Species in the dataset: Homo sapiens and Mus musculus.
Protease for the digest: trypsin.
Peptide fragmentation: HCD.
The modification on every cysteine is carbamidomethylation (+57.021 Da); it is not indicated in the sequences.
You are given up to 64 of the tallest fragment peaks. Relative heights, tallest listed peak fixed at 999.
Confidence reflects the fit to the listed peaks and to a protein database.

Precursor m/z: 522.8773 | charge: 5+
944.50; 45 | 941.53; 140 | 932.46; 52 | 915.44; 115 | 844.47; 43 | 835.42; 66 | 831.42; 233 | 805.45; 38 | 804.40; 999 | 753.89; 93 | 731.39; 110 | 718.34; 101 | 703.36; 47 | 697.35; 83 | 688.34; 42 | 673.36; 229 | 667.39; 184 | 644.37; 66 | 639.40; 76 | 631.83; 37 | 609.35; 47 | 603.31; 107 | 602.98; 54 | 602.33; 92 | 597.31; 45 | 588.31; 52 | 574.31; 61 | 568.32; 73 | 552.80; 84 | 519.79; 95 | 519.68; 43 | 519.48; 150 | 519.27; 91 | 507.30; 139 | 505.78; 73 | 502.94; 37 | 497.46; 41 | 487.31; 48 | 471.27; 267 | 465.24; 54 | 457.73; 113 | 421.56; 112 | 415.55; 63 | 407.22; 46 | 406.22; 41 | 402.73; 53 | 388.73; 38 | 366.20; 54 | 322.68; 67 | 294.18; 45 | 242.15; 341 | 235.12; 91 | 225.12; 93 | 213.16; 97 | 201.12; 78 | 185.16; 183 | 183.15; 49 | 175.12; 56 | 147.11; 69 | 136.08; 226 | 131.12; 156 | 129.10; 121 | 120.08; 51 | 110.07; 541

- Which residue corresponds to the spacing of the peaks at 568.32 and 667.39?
  Observed difference: 99.07. Matching residue: valine (V). Residue mass: 99.07.

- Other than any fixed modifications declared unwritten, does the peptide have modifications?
  Negative.

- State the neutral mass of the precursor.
  Using (m/z − 1.00728) × 5, the mass is 2609.350 Da.

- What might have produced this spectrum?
  1. NRLPSVHPHHSMLYPLSHGFRK, probability 99%

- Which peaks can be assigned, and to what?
  110.07  imm(H)
120.08  imm(F)
129.10  y1-H2O
136.08  imm(Y)
147.11  y1
201.12  internal-LS
235.12  internal-HP
322.68  y5 2+
366.20  y6 2+
402.73  b7 2+
421.56  b11 3+
465.24  b12 3+
471.27  y8 2+
502.94  b13 3+
507.30  y4
519.27  parent-H2O 5+
519.48  parent-NH3 5+
519.68  parent-NH3 5+ M+1
519.79  b9 2+
552.80  y9 2+
568.32  b5
588.31  b10 2+
602.98  y15 3+
603.31  y15 3+ M+1
609.35  y10 2+
631.83  b11 2+
639.40  a6
644.37  y5
667.39  b6
697.35  b12 2+
731.39  y6
753.89  b13 2+
835.42  b14 2+
941.53  y8

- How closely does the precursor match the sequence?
  We calculate m/z 522.8783, so the error is -1.9 ppm.

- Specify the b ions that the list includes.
  b5, b6, b7, b9, b10, b11, b12, b13 and b14.